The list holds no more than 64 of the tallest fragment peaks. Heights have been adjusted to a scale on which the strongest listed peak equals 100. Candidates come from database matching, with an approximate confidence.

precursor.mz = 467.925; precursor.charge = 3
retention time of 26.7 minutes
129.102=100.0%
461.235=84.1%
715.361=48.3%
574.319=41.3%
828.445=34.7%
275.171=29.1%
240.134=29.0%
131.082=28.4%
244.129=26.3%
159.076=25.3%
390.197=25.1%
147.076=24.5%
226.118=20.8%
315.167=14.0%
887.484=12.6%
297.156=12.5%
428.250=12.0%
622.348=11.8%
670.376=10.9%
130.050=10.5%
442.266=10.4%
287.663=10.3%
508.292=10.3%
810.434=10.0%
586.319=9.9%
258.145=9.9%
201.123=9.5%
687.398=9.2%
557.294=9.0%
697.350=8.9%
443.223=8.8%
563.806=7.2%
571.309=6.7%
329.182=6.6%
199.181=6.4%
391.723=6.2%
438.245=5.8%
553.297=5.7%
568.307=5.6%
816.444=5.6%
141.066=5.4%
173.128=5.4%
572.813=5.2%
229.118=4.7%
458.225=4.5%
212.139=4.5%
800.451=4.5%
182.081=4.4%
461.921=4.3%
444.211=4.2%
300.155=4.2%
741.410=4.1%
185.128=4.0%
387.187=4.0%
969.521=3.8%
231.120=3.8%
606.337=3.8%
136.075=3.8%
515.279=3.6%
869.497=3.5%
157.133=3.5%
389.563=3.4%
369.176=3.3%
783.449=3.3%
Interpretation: GTVEKAEIIADKQ (confidence 0.99)
Modifications: none
Chemical formula: C60H104N16O22
Bonds covered: 11 of 12
From protein: Heterogeneous nuclear ribonucleoprotein A0 (HNRNPA0, Q13151)
Residues: 122-134
Peptide ends: one end was not made by the enzyme
Peak annotations: y4 = 461.24, b7 = 715.36, y5 = 574.32, b8 = 828.45, y2 = 275.17, b3-H2O = 240.13, a2 = 131.08, internal-DK = 244.13, b2 = 159.08, y3 = 390.20, y1 = 147.08, internal-ADK = 315.17, y8 = 887.48, internal-VEKA = 428.25, y11^2 = 622.35, y6-NH3 = 670.38, y1-NH3 = 130.05, internal-KAEI = 442.27, y5^2 = 287.66, y9^2 = 508.29, b8-H2O = 810.43, b6 = 586.32, b3 = 258.15, internal-TV = 201.12, y6 = 687.40, y5-NH3 = 557.29, b7-H2O = 697.35, y4-H2O = 443.22, y10-H2O^2 = 563.81, internal-EKA = 329.18, b6-H2O = 568.31, y7 = 816.44, b2-H2O = 141.07, internal-TV-CO = 173.13, y10^2 = 572.81, internal-VE = 229.12, internal-EKAE = 458.23, a8 = 800.45, prec-H2O^3 = 461.92, y4-NH3 = 444.21, internal-IAD = 300.16, internal-IA = 185.13, b4 = 387.19, y4^2 = 231.12, b5 = 515.28, internal-IA-CO = 157.13, b4-H2O = 369.18

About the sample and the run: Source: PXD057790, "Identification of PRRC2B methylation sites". The sample comes from Homo sapiens. Sample conditions: strain: HEK 293T; extract: chymotrypsin digest. Digestion of the proteins employed chymotrypsin. Instrument = Q Exactive; fragmentation = HCD.